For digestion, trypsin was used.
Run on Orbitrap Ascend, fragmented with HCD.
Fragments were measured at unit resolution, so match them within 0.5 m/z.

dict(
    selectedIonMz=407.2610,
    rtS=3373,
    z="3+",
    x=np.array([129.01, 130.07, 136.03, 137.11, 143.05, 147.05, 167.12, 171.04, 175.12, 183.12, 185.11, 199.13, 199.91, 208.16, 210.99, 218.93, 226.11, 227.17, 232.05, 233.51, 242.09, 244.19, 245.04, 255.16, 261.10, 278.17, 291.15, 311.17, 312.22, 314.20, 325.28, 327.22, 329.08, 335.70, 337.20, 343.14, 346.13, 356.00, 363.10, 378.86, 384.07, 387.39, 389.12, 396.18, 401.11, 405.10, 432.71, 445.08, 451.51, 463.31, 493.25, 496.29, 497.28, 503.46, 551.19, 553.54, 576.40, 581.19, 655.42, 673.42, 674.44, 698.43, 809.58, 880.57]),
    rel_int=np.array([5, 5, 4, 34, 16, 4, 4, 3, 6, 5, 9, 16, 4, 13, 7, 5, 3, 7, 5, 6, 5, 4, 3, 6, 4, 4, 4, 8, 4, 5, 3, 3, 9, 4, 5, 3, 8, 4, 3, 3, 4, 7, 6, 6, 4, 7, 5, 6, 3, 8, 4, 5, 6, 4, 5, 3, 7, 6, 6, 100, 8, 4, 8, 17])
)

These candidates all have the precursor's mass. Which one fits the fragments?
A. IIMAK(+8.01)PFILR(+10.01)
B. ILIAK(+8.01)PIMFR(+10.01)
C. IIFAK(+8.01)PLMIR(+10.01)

B; ILIAK(+8.01)PIMFR(+10.01). Ion types: b and y; matched: 8 for A, 14 for B and 8 for C.

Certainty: high, 99%
Ions assigned: y1 185.11 | a2 199.13 | b2 227.17 | y5^2+ 337.20 | y3 463.31 | y4 576.40 | y5 673.42 | y5 isotope 674.44 | y6 809.58 | y7 880.57